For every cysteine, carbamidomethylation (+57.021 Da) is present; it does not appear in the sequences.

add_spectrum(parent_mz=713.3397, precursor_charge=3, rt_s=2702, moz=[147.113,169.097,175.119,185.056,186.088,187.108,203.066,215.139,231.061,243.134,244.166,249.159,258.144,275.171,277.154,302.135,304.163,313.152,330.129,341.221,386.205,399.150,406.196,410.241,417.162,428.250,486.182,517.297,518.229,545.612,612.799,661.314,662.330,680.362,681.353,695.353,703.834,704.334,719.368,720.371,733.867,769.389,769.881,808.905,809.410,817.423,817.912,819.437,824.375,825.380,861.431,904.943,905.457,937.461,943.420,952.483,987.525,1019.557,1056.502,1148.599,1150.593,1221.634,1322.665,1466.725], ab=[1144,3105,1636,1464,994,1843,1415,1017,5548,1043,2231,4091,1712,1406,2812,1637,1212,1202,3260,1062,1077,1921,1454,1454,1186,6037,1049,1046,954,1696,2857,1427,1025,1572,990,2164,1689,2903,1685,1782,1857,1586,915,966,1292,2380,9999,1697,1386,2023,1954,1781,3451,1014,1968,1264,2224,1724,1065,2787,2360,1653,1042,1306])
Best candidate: DDVSSPAGSTAYGLHYLEQK
Certainty: secure, 99%
Modified residues: none
Molecular formula: C93H140N24O34
Calculated mass: 2136.9964 Da
Error: +0.4 ppm
Backbone bonds with an ion: 15 of 19
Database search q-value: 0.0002
Protein: Pyrroline-5-carboxylate reductase (PSYICH_LOCUS8527, A0A9P0GCL4)
Taxon: Psylliodes chrysocephalus
Neutral mass: 2136.997 Da
Fragment matches: {"y15 2+": 817.91, "b2": 231.06, "int(YL-CO)": 249.16, "b3": 330.13, "int(PA)": 169.10, "int(YL)": 277.15, "y6": 817.42, "y9": 1150.59, "y8": 987.53, "y16 2+": 861.43, "b4-H2O": 399.15, "y13 2+": 733.87, "int(VS)": 187.11, "y17 2+": 904.94, "y2-NH3": 258.14, "y10": 1221.63, "a3": 302.14, "y14 2+": 769.39, "y5": 680.36, "int(YLE)": 406.20, "a2": 203.07, "y2": 275.17, "y13": 1466.73, "y15-H2O 2+ iso1": 809.41, "int(SPAG)": 313.15, "b4": 417.16, "y1": 147.11, "y3-H2O": 386.21, "b5-H2O": 486.18, "y4": 517.30, "int(LE)": 243.13, "y11": 1322.67, "int(LE-CO)": 215.14, "y15-H2O 2+": 808.91}

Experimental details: The specimen is from Psylliodes chrysocephalus. The sample: material: whole body, adult females (pool of 4). Digestion was done with trypsin. Precursors were fragmented using HCD; instrument: Q Exactive.